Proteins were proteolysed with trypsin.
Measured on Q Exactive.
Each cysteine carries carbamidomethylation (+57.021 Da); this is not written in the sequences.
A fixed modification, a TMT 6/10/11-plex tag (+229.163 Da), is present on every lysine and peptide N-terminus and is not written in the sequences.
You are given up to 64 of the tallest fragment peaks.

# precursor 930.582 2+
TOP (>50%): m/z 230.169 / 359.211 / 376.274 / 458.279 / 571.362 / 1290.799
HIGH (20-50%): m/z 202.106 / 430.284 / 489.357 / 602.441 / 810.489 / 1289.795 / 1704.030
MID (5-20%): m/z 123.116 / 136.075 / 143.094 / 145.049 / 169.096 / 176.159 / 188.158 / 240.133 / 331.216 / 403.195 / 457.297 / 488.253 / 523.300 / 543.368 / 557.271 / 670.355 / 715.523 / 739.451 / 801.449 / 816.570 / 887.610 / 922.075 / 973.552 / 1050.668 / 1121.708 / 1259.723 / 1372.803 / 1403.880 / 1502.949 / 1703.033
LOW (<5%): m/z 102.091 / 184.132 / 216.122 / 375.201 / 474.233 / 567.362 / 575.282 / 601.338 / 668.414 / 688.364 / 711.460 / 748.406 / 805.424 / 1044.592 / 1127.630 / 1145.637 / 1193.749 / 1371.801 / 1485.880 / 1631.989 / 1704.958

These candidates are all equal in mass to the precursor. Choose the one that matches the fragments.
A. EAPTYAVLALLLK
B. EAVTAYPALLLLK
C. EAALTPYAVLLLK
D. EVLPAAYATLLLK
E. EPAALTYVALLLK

EVLPAAYATLLLK, option D. Totals of matched b and y ions: 7 for A, 7 for B, 7 for C, 19 for D and 7 for E.

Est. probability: 99%
Fragment assignments: 458.279 is b2 | 571.362 is b3 | 230.169 is cleaved tag | 359.211 is b1 | 376.274 is y1 | 489.357 is y2 | 602.441 is y3 | 430.284 is a2 | 1289.795 is y10 | 810.489 is b6 | 331.216 is a1 | 739.451 is b5 | 543.368 is a3 | 816.570 is y5 | 973.552 is b7 | 887.610 is y6 | 715.523 is y4 | 136.075 is imm Y | 1050.668 is y7 | 240.133 is int. PAA | 169.096 is int. PA | 1121.708 is y8 | 403.195 is int. PAAY | 1044.592 is b8 | 1145.637 is b9 | 668.414 is b4 | 575.282 is int. PAAYAT | 474.233 is int. PAAYA | 1371.801 is b11 | 711.460 is a5 | 1127.630 is b9-H2O